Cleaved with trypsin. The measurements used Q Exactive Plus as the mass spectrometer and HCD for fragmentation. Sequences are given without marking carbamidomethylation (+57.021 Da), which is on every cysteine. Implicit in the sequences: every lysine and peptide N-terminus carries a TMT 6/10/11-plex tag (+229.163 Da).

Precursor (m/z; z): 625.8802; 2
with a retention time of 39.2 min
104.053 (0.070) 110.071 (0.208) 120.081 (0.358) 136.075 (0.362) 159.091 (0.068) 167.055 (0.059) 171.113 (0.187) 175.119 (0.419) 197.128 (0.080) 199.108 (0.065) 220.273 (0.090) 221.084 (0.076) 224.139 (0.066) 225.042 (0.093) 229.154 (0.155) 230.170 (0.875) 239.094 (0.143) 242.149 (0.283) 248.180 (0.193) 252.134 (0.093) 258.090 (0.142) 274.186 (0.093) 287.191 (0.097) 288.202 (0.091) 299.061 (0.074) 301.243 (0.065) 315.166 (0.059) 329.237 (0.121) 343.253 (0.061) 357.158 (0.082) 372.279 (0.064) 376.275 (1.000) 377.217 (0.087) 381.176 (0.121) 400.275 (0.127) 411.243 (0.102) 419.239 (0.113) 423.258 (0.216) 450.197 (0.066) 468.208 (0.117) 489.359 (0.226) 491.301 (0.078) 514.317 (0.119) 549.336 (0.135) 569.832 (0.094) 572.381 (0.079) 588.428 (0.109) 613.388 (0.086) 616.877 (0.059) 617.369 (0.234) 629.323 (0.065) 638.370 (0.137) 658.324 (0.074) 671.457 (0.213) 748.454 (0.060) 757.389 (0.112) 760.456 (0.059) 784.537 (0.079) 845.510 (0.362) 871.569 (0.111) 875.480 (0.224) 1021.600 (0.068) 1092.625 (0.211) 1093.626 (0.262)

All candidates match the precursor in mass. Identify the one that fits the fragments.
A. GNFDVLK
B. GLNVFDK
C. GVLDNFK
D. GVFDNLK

Candidate B.

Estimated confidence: very high
Assigned peaks:
| m/z | ion |
|---|---|
| 376.275 | y1 |
| 230.170 | tag ion |
| 120.081 | imm F |
| 617.369 | precursor-17^2 |
| 875.480 | b6 |
| 638.370 | y3 |
| 400.275 | b2 |
| 514.317 | b3 |
| 287.191 | b1 |
| 613.388 | b4 |
| 491.301 | y2 |
| 372.279 | a2 |
| 616.877 | precursor-18^2 |
| 760.456 | b5 |